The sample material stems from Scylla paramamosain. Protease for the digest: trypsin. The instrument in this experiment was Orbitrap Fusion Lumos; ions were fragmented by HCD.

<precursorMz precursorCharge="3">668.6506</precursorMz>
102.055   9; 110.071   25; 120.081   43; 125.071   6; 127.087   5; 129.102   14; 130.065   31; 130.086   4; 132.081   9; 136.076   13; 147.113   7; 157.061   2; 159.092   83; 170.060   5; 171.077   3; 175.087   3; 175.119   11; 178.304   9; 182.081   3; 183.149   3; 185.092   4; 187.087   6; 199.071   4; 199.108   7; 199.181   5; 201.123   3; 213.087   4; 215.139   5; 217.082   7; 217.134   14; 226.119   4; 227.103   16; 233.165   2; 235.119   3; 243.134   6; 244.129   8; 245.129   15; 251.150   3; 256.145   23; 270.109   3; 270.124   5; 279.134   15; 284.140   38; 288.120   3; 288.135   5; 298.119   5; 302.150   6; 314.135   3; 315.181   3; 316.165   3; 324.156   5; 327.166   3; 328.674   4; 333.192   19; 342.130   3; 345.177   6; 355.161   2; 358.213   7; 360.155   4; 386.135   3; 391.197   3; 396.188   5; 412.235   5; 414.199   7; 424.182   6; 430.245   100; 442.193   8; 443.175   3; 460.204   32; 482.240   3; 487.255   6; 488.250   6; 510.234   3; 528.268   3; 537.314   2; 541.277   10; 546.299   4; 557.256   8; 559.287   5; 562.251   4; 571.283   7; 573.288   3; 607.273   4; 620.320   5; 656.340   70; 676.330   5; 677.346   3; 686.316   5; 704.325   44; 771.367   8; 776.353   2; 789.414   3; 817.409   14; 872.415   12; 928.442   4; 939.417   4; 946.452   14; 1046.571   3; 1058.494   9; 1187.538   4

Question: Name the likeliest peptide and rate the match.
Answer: {"KDTDPFLEWTDPEPWK": 0.99}

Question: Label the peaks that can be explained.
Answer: 147.113 -> y1, 333.192 -> y2, 430.245 -> y3, 559.287 -> y4, 656.340 -> y5, 328.674 -> y5++, 771.367 -> y6, 872.415 -> y7, 1058.494 -> y8, 1187.538 -> y9, 244.129 -> b2, 345.177 -> b3, 460.204 -> b4, 557.256 -> b5, 279.134 -> b5++, 704.325 -> b6, 817.409 -> b7, 946.452 -> b8, 129.102 -> y1-H2O, 130.086 -> y1-NH3, 315.181 -> y2-H2O, 316.165 -> y2-NH3, 412.235 -> y3-H2O, 541.277 -> y4-H2O, 226.119 -> b2-H2O, 227.103 -> b2-NH3, 327.166 -> b3-H2O, 442.193 -> b4-H2O, 443.175 -> b4-NH3, 270.124 -> b5-H2O++, 686.316 -> b6-H2O, 928.442 -> b8-H2O, 676.330 -> a6, 789.414 -> a7, 185.092 -> int. DP-CO, 199.071 -> int. DT-H2O, 213.087 -> int. DP, 215.139 -> int. LE-CO, 217.082 -> int. DT, 217.134 -> int. PF-CO, 243.134 -> int. LE, 245.129 -> int. PF, 256.145 -> int. PW-CO, 284.140 -> int. PW, 288.135 -> int. WT, 314.135 -> int. TDP, 324.156 -> int. PEP, 342.130 -> int. DPE, 358.213 -> int. PFL, 360.155 -> int. DPF, 487.255 -> int. PFLE, 510.234 -> int. PEPW, 102.055 -> imm(E), 120.081 -> imm(F), 159.092 -> imm(W)

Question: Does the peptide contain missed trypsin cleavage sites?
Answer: The number of missed sites is 1: after K1.

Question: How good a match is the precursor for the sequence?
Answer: Expected m/z 668.6510; deviation -0.6 ppm.

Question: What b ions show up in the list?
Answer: b2, b3, b4, b5, b6, b7 and b8.

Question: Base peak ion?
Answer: Ion y3 is the peak at m/z 430.245: the last 3 residues (PWK), charge 1+.